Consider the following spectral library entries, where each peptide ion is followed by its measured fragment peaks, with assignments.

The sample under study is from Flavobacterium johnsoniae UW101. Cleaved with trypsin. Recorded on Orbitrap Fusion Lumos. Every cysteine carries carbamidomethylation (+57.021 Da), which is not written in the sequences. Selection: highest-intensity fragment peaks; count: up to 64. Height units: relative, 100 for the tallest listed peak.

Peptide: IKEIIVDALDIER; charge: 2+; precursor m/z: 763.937
129.101	99	?
129.106	17	?
130.085	18	?
131.626	16	?
142.421	17	?
147.112	32	?
152.268	15	?
169.096	63	?
195.075	43	?
203.165	18	?
218.149	32	?
219.300	21	?
225.097	26	?
230.113	54	?
242.185	27	b2
268.165	47	?
286.138	25	VDA internal
344.775	22	?
371.228	56	b3
387.236	22	?
395.901	19	?
399.222	38	IVDA internal
415.234	25	?
417.243	64	y3
438.252	27	?
484.312	28	b4
584.320	33	?
665.377	26	?
716.389	75	y6
735.385	22	?
753.411	31	?
767.477	42	?
831.417	36	y7
834.468	28	?
875.895	23	?
930.486	92	y8
965.563	32	?
1028.623	30	?
1043.569	100	y9
1112.784	21	?
1156.654	55	y10
1267.684	35	y11-H2O
1285.696	65	y11
1295.782	48	?
1385.069	23	?
Est. probability: 99%

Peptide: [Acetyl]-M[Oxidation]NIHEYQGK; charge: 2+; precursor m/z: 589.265
110.070	100	immonium H
129.101	43	y1-H2O
130.085	32	y1-NH3
136.075	22	immonium Y
147.112	39	y1
194.091	11	?
204.133	36	y2
209.102	24	?
240.096	13	b2-CH4SO
241.118	11	?
246.180	11	?
255.115	14	?
273.133	39	?
286.084	23	b2-H2O
301.128	48	?
315.165	15	y3-NH3
354.154	29	?
362.162	32	?
372.164	24	?
381.180	12	y6++
400.160	14	?
409.242	11	?
428.180	17	?
442.177	9	?
443.722	10	?
454.186	36	?
478.201	17	?
481.229	12	?
495.196	10	?
495.253	23	y4
499.211	10	?
509.223	28	?
519.215	9	?
548.263	20	?
554.236	9	b4
557.267	21	prec-CH4SO++
573.746	17	?
580.261	14	prec-H2O++
580.758	17	prec-NH3++
586.260	13	?
595.305	16	?
608.290	11	?
612.245	13	?
624.295	24	y5
641.265	14	?
680.775	53	?
683.276	11	b5
699.314	9	?
723.317	21	?
732.364	15	?
740.334	12	?
748.308	13	?
753.258	10	?
761.354	59	y6
789.386	15	?
846.348	11	?
874.437	18	y7
883.344	14	?
886.435	36	?
988.477	9	y8
1037.420	16	?
1046.464	9	?
1060.418	12	?
1161.491	18	?
Est. probability: 99%

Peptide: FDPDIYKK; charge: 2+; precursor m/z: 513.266
120.080	71	immonium F
129.101	25	y1-H2O
130.085	6	y1-NH3
136.075	3	immonium Y
146.096	1	?
147.112	12	y1
175.086	2	?
175.118	3	?
185.091	6	DP-CO internal
190.085	2	?
191.117	10	?
213.086	27	DP internal
217.096	39	?
229.117	2	DI internal
235.107	54	a2
246.075	1	?
247.143	1	?
249.159	1	IY-CO internal
257.196	4	y2-H2O
263.101	32	b2
275.138	1	?
275.206	14	y2
277.153	1	IY internal
292.164	18	YK internal
298.175	2	?
310.175	2	?
326.170	30	PDI internal
328.112	4	DPD internal
364.210	1	?
373.214	9	y6-H2O++
376.148	2	?
382.219	71	y6++
392.180	2	DIY internal
405.248	2	IYK internal
413.201	1	?
420.258	1	y3-H2O
438.269	18	y3
439.732	3	y7++
441.196	2	DPDI internal
443.227	1	?
461.237	13	?
489.232	14	PDIY internal
496.321	2	?
533.342	1	y4-H2O
551.352	24	y4
604.258	2	?
612.416	2	?
617.326	12	PDIYK internal
635.336	9	?
648.368	3	y5-H2O
649.358	2	y5-NH3
666.378	29	y5
745.419	4	y6-H2O
763.430	100	y6
878.456	10	y7
Est. probability: 99%